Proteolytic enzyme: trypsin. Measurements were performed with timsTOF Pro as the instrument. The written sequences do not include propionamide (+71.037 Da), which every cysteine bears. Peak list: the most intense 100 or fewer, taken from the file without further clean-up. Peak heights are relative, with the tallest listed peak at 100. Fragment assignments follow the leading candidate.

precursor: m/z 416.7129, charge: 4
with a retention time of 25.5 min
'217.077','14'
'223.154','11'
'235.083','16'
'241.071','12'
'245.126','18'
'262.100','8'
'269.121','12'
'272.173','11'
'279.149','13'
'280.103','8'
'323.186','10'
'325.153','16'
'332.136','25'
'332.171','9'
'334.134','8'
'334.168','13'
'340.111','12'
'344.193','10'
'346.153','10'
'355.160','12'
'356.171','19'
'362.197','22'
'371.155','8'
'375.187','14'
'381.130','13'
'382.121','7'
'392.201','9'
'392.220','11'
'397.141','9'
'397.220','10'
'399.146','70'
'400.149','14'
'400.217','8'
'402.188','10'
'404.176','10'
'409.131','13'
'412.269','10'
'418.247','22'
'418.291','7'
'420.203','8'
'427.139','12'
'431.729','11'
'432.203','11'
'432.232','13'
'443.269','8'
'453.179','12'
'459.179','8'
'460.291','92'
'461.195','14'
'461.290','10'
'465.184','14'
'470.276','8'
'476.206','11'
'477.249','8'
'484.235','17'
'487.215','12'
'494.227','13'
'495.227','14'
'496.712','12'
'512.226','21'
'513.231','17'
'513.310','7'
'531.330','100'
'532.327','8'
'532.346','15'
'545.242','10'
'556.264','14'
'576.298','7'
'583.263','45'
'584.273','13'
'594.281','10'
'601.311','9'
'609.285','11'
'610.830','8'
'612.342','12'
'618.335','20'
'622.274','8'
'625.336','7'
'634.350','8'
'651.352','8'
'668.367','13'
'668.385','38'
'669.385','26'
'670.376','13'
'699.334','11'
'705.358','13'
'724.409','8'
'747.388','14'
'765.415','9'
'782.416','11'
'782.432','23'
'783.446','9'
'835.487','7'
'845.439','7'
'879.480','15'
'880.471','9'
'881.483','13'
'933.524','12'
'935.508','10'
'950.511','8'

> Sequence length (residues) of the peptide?
Number of residues: 15.

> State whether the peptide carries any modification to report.
None.

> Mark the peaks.
y4 (460.29), y5 +A (531.33), y6 +H (668.39), y7 +N (782.43), y8 +P (879.48), y9 +A (950.51), b3 +SCH (399.15), b4 +L (512.23), b5 +A (583.26), b11³⁺ (402.19), y2-NH3 (245.13), y3-NH3 (344.19), y4-NH3 (443.27), y5-H2O (513.31), y6-NH3 (651.35), y7-NH3 (765.42), y8-NH3²⁺ (431.73), b3-H2O (381.13), b4-H2O (494.23), a3 (371.16), a4 (484.24), internal APNH (420.20), internal PNHAVV (618.34), b3 isotope (400.15), y4 isotope (461.29), y6 isotope (669.39)

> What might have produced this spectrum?
SCHLAMAPNHAVVSR
P(correct): 99%